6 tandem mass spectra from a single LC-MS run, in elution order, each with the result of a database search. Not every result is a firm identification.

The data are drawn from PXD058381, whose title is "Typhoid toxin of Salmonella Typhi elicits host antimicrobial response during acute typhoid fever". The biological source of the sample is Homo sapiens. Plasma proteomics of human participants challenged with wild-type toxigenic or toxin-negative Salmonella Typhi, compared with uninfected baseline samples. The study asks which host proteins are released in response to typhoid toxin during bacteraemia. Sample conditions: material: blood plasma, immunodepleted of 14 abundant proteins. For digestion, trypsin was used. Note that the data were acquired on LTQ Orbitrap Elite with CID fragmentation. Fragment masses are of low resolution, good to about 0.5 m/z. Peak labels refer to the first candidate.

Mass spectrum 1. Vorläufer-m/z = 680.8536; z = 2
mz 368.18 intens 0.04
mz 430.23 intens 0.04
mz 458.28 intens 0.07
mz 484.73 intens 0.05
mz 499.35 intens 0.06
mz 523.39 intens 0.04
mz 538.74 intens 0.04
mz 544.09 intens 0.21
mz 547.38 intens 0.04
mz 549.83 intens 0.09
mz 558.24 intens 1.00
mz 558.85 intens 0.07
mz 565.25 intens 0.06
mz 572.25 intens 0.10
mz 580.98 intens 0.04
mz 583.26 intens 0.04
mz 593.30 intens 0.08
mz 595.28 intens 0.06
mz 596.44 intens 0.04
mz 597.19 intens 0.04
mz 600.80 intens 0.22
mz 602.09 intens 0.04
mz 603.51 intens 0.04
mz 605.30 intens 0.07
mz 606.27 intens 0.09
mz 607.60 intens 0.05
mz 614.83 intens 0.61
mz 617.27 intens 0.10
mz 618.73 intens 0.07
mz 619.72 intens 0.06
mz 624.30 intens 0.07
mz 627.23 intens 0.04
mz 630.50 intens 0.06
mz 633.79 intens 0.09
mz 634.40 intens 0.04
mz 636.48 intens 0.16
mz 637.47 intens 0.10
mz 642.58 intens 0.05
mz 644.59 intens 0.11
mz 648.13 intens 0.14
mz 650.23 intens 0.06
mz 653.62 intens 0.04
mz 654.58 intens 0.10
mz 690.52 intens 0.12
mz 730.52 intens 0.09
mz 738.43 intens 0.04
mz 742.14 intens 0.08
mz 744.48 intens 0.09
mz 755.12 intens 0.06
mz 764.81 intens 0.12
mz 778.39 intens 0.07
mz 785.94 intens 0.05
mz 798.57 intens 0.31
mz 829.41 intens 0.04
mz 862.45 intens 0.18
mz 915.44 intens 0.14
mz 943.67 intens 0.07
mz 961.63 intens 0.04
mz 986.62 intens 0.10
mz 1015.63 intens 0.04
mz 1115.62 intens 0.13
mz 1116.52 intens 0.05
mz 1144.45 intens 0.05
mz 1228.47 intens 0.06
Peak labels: 583.26 is y5; 654.58 is y6 +A; 862.45 is y8 +HA; 961.63 is y9 +V; 580.98 is y11²⁺ +QA; 499.35 is b5; 636.48 is b6 +H; 778.39 is b8 +AA; 915.44 is b9 +H; 986.62 is b10 +A; 1115.62 is b11 +E; 558.24 is b11²⁺; 614.83 is b12²⁺ +I; 565.25 is y5-H2O; 943.67 is y9-H2O; 1015.63 is y10-NH3; 690.52 is b7-NH3; 1116.52 is b11 M+1
Candidates:
1. ISQAVHAAHAEIN (99%)

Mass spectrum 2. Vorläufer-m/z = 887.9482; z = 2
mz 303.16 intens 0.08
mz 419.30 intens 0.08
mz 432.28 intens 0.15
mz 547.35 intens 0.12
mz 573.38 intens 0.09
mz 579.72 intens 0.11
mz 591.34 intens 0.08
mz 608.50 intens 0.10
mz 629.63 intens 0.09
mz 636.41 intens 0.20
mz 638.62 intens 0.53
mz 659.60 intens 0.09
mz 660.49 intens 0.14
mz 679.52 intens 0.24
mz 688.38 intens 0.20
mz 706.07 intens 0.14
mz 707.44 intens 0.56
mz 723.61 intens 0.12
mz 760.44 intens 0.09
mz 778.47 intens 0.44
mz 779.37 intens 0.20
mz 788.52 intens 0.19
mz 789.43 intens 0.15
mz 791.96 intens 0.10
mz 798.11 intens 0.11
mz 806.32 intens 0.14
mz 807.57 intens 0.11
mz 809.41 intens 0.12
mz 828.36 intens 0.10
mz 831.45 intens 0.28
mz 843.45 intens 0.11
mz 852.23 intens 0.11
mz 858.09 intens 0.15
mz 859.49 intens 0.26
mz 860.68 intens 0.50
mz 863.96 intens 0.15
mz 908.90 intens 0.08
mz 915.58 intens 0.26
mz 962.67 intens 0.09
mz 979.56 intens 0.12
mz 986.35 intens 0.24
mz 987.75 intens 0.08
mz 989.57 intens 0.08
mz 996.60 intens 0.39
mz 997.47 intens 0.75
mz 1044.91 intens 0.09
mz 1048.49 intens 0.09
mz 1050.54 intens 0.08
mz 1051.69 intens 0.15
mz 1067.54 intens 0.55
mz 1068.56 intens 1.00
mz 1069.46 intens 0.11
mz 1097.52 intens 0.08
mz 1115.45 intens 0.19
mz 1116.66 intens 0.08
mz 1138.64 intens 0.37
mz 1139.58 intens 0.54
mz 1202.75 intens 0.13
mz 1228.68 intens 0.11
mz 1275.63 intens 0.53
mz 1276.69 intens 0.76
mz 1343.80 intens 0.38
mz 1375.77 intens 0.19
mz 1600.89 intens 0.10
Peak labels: 303.16 is y3 +AGR; 432.28 is y4 +E; 547.35 is y5 +N(deam); 660.49 is y6 +I; 789.43 is y7 +E; 860.68 is y8 +A; 997.47 is y9 +H; 1068.56 is y10 +A; 1139.58 is y11 +A; 1276.69 is y12 +H; 638.62 is y12²⁺; 1375.77 is y13 +V; 688.38 is y13²⁺; 831.45 is y16²⁺ +SQA; 636.41 is b6; 707.44 is b7 +A; 778.47 is b8 +A; 915.58 is b9 +H; 1228.68 is b12 +AEI; 1343.80 is b13 +N(deam); 1600.89 is b16 +EAG; 843.45 is y8-NH3; 979.56 is y9-H2O; 1050.54 is y10-H2O; 760.44 is b8-H2O; 1097.52 is b11-H2O; 608.50 is a6; 679.52 is a7 or y13-H2O²⁺; 779.37 is b8 M+1; 1069.46 is y10 M+1
Candidates:
1. ISQAVHAAHAEIN(deam)EAGR (99%)

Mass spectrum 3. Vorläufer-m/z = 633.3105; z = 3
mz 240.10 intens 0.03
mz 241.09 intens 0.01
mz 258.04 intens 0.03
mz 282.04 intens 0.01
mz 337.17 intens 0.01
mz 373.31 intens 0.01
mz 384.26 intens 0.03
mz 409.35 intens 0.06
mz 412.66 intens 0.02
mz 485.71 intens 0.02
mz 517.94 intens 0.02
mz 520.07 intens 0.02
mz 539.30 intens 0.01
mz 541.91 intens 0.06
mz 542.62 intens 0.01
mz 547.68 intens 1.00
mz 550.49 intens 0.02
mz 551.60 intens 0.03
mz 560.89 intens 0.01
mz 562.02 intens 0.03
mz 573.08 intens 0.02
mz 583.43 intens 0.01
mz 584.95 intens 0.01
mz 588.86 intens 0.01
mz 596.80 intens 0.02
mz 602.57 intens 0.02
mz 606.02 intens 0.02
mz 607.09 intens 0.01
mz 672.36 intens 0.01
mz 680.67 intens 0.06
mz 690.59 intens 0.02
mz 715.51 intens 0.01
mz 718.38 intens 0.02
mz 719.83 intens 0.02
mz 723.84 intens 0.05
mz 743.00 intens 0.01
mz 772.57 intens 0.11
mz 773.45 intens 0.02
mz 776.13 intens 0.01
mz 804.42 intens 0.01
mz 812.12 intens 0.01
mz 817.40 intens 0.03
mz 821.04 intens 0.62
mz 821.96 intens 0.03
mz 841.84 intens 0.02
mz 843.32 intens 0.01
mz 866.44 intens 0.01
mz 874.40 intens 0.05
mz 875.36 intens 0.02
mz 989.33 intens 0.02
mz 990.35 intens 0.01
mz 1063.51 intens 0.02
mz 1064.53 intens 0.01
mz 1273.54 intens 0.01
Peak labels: 817.40 is y7; 409.35 is y7²⁺; 874.40 is y8 +G; 989.33 is y9 +N(deam); 723.84 is y13²⁺; 772.57 is y14²⁺ +P; 821.04 is y15²⁺ +P; 547.68 is y15³⁺; 258.04 is b2 +EQ; 240.10 is b2-H2O; 1063.51 is b10-H2O; 875.36 is y8 M+1; 990.35 is y9 M+1; 1064.53 is b10-H2O M+1
Candidates:
1. EQPPSLTRN(deam)GPLSC(cam)GQR (99%)

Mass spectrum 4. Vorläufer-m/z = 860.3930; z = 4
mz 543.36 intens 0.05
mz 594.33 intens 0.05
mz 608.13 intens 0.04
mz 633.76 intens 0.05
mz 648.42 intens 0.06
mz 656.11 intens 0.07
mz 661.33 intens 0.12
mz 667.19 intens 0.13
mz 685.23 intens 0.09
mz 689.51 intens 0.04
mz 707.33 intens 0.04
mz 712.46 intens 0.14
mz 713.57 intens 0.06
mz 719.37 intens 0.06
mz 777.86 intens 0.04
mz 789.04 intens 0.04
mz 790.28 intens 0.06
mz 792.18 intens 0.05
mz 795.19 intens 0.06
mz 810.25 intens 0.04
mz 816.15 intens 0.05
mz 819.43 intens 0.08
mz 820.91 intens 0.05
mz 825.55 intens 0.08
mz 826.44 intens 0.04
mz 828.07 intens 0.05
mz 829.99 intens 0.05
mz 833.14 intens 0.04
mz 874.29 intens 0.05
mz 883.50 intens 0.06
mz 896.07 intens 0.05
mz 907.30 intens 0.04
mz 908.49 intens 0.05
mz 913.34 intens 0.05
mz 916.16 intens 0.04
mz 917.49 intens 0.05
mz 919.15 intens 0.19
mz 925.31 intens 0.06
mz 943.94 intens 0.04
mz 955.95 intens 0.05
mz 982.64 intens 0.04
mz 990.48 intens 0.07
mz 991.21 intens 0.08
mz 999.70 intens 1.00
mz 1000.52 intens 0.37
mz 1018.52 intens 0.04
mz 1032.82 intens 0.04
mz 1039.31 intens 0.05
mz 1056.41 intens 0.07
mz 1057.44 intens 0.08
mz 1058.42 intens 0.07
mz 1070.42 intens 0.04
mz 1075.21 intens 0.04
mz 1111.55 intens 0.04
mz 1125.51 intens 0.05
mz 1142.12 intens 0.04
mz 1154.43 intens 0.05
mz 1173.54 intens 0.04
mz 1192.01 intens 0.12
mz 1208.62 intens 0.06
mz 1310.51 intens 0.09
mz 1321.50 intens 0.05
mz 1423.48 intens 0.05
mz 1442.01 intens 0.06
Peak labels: 648.42 is y6; 719.37 is y7 +A; 999.70 is y19²⁺; 1192.01 is y23²⁺; 685.23 is b5; 1057.44 is b8 +PDC(cam); 667.19 is b5-H2O; 1310.51 is b11-H2O; 919.15 is y26³⁺ or y9
Candidates:
1. IYM(ox)TC(cam)PDC(cam)PSSIPTDSSNHQVLEAATESLAK (90%)

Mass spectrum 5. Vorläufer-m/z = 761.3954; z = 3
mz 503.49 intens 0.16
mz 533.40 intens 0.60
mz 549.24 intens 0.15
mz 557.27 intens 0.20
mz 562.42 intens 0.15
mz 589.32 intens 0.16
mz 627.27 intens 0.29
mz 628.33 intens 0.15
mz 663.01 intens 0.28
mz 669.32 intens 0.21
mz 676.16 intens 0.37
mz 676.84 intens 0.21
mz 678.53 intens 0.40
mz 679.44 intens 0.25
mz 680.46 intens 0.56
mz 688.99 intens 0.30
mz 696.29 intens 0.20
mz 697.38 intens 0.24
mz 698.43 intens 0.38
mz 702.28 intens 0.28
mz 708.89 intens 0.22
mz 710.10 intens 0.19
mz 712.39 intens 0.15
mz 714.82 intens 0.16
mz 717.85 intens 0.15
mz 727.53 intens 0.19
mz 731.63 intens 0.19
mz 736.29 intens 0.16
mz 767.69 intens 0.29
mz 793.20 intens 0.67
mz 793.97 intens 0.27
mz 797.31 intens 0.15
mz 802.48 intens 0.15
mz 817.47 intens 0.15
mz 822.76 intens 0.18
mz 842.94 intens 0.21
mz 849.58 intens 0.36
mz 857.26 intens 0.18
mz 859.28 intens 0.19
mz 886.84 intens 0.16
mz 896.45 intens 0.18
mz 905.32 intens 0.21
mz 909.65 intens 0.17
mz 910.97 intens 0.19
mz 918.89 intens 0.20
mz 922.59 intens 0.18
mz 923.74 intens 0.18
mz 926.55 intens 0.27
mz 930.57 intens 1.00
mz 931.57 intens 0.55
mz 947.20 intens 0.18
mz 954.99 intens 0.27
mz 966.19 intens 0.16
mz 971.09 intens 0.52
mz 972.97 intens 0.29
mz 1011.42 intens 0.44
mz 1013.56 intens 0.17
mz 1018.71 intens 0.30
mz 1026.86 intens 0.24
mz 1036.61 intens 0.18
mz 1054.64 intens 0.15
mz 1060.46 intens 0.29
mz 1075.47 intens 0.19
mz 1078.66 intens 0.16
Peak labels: 533.40 is y5; 680.46 is y6 +F; 930.57 is y8 +YS; 971.09 is y17²⁺; 697.38 is b6; 926.55 is b8 +TK; 676.84 is b12²⁺; 1011.42 is b18²⁺; 1054.64 is b19²⁺ +S; 793.20 is b14-H2O²⁺ or y14²⁺; 931.57 is y8 M+1
Candidates:
1. DILNQITKPN(deam)DVYSFSLASR (60%)
2. DILN(deam)QITKPNDVYSFSLASR (20%)
3. DILNQ(deam)ITKPNDVYSFSLASR (5%)
The fragments leave the site open.

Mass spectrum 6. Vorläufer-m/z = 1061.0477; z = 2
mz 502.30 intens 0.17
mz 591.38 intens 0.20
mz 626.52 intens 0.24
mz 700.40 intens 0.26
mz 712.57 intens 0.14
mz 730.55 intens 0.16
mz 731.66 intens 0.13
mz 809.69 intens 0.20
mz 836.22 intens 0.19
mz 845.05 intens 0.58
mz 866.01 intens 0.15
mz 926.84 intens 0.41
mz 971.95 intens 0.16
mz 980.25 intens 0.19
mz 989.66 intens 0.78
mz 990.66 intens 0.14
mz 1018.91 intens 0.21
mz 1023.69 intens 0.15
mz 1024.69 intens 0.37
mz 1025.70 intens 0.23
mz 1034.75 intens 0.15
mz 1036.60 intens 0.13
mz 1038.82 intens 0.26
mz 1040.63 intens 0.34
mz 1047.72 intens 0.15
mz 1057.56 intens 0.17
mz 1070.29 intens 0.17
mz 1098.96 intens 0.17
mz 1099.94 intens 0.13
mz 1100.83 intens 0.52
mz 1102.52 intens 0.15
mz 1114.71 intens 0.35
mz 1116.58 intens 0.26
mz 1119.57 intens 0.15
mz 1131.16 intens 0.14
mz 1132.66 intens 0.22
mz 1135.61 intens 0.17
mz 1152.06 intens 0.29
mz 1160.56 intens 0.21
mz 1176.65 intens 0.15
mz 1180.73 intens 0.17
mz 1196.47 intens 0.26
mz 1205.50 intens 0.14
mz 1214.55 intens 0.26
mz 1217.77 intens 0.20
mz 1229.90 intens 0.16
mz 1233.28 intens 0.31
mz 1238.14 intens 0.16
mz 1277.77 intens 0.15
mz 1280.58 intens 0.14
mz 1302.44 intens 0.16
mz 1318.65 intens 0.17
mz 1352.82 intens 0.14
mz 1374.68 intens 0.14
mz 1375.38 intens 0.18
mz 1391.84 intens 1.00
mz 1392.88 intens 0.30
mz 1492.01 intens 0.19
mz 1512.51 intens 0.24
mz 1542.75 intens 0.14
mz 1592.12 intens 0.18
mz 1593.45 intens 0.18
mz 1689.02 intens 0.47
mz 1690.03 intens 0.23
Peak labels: none
Candidates: no peptide assigned